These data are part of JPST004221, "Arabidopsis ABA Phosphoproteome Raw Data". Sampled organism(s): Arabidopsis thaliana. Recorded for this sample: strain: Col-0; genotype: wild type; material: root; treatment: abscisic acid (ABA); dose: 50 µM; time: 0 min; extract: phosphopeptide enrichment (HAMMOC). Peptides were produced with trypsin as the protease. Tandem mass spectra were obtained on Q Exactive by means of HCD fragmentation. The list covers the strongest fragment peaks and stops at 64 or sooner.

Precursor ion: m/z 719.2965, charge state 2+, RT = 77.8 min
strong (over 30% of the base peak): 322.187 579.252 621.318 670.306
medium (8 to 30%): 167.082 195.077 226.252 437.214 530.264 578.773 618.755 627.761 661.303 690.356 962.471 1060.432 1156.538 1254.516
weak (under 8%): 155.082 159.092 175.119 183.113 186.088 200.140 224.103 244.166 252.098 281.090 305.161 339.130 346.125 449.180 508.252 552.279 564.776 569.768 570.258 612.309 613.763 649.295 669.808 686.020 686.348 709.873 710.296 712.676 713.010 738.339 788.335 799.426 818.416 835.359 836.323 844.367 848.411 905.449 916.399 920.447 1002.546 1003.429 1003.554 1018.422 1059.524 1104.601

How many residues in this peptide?
Length: 12 residues.

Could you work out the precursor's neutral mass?
1436.578 Da; that is (m/z − 1.00728) times 2.

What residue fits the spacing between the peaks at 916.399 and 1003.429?
The separation is 87.030, consistent with serine (S) at residue mass 87.032.

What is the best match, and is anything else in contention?
- LS[+79.9663]PGSQS[+79.9663]LADFR (confident)

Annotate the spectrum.
155.082 [int. PG] | 175.119 [y1] | 183.113 [b2-H3PO4] | 281.090 [b2] | 305.161 [y2-NH3] | 322.187 [y2] | 437.214 [y3] | 508.252 [y4] | 530.264 [y10-H3PO4 2+] | 552.279 [b6-H3PO4] | 579.252 [y10 2+] | 613.763 [y11-H3PO4 2+] | 670.306 [precursor-H3PO4 2+] | 690.356 [y6-H3PO4] | 710.296 [precursor-H2O 2+] | 788.335 [y6] | 818.416 [y7-H3PO4] | 905.449 [y8-H3PO4] | 916.399 [y7] | 962.471 [y9-H3PO4] | 1003.429 [y8] | 1018.422 [b10-H3PO4] | 1059.524 [y10-H3PO4]

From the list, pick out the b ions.
b2.

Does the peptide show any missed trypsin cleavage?
None present.

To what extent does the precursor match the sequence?
From the calculated m/z, 719.2942, an error of +3.2 ppm follows.